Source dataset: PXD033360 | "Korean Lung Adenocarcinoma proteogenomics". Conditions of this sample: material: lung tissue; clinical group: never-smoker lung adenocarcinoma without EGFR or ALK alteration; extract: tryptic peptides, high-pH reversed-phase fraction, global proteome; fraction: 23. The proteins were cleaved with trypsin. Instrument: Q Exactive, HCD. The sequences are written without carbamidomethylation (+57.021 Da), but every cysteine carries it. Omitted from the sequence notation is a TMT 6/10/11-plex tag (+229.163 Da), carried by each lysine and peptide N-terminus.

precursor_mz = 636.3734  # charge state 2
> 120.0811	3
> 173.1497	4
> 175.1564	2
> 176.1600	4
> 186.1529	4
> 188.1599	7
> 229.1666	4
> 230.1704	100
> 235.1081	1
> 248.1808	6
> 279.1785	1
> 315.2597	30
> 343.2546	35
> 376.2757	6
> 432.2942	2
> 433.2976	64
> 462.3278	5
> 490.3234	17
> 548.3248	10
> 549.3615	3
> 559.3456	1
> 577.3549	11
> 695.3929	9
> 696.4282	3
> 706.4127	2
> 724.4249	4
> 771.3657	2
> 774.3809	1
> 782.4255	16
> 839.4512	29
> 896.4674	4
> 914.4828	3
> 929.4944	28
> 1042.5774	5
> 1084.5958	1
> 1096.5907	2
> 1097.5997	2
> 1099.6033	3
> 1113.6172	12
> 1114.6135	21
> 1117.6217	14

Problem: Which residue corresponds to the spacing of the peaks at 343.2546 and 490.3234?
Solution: The gap amounts to 147.0688; the matching residue is phenylalanine (F) at residue mass 147.0684.

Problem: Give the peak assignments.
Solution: 376.2757 (y1) | 433.2976 (y2) | 548.3248 (y3) | 695.3929 (y4) | 782.4255 (y5) | 929.4944 (y6) | 343.2546 (b1) | 490.3234 (b2) | 577.3549 (b3) | 724.4249 (b4) | 839.4512 (b5) | 896.4674 (b6) | 559.3456 (b3-H2O) | 706.4127 (b4-H2O) | 315.2597 (a1) | 462.3278 (a2) | 549.3615 (a3) | 696.4282 (a4) | 235.1081 (internal-FS) | 120.0811 (F immonium) | 230.1704 (cleaved tag)

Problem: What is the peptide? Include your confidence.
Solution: IFSFDGK
Certainty: confident, 99%

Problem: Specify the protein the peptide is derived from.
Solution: Collagen alpha-1(XVIII) chain (COL18A1, P39060), residues 1671 to 1677.